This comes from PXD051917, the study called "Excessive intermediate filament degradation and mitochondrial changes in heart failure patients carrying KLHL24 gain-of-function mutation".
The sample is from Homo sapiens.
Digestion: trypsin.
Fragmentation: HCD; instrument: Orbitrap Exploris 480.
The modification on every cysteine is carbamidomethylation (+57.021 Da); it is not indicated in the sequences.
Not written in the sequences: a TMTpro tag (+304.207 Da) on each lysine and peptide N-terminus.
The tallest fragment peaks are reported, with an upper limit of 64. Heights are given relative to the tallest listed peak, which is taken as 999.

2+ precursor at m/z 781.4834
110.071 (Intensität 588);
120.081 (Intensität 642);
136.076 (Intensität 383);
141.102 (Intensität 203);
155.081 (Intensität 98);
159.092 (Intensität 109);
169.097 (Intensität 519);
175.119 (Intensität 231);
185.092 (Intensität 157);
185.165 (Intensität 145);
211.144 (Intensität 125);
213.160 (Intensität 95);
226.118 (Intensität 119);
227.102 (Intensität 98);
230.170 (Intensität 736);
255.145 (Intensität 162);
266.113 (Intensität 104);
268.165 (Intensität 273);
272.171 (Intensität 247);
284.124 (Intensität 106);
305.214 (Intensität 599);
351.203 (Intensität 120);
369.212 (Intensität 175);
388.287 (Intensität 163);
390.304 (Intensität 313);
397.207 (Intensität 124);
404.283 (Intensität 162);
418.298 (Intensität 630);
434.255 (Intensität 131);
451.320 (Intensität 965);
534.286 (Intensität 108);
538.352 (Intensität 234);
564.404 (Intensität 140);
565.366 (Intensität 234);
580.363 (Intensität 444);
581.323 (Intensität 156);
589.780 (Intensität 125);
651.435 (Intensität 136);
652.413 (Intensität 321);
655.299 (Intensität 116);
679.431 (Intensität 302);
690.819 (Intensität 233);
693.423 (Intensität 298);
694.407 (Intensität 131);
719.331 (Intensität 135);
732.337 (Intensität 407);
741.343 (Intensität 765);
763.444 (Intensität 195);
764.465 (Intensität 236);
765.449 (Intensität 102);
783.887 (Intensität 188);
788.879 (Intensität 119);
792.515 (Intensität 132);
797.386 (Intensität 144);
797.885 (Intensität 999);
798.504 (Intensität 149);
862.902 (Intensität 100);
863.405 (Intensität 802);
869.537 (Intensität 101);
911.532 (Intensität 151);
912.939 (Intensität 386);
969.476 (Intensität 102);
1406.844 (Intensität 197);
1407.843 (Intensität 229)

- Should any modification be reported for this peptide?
  Negative.

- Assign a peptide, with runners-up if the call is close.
  1. IFQAFLSK [0.99]

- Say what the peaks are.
  451.320 = y1, 538.352 = y2, 651.435 = y3, 798.504 = y4, 869.537 = y5, 418.298 = b1, 565.366 = b2, 693.423 = b3, 764.465 = b4, 911.532 = b5, 390.304 = a1, 120.081 = imm F, 305.214 = tag ion